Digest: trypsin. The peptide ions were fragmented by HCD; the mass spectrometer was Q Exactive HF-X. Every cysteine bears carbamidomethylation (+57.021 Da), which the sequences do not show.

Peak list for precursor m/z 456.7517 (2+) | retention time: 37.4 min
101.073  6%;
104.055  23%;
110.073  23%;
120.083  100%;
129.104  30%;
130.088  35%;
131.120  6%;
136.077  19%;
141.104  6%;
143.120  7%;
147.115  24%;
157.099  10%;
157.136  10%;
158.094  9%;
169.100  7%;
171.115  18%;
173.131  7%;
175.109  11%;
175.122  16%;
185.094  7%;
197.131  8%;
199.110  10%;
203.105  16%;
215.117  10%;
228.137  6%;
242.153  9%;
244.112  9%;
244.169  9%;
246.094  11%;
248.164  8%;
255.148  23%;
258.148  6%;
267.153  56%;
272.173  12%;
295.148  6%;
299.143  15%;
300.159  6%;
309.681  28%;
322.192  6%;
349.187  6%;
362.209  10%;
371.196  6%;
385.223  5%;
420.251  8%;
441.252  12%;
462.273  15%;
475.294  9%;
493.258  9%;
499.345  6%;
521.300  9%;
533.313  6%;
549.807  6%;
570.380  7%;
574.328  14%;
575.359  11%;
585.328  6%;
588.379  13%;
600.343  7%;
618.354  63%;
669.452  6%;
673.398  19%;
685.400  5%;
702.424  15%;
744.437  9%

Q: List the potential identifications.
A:
1. FFPTTATK - 99%

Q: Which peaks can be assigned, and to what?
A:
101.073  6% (?);
104.055  23% (?);
110.073  23% (?);
120.083  100% (imm F);
129.104  30% (y1-18);
130.088  35% (y1-17);
131.120  6% (?);
136.077  19% (?);
141.104  6% (?);
143.120  7% (?);
147.115  24% (y1);
157.099  10% (?);
157.136  10% (?);
158.094  9% (?);
169.100  7% (?);
171.115  18% (?);
173.131  7% (?);
175.109  11% (?);
175.122  16% (?);
185.094  7% (?);
197.131  8% (?);
199.110  10% (?);
203.105  16% (?);
215.117  10% (?);
228.137  6% (?);
242.153  9% (?);
244.112  9% (?);
244.169  9% (?);
246.094  11% (?);
248.164  8% (y2);
255.148  23% (?);
258.148  6% (?);
267.153  56% (a2);
272.173  12% (?);
295.148  6% (b2);
299.143  15% (?);
300.159  6% (int. PTT);
309.681  28% (y6^2+);
322.192  6% (?);
349.187  6% (?);
362.209  10% (?);
371.196  6% (int. PTTA);
385.223  5% (?);
420.251  8% (y4);
441.252  12% (?);
462.273  15% (?);
475.294  9% (?);
493.258  9% (?);
499.345  6% (?);
521.300  9% (y5);
533.313  6% (?);
549.807  6% (?);
570.380  7% (?);
574.328  14% (?);
575.359  11% (?);
585.328  6% (?);
588.379  13% (?);
600.343  7% (y6-18);
618.354  63% (y6);
669.452  6% (?);
673.398  19% (?);
685.400  5% (?);
702.424  15% (?);
744.437  9% (?)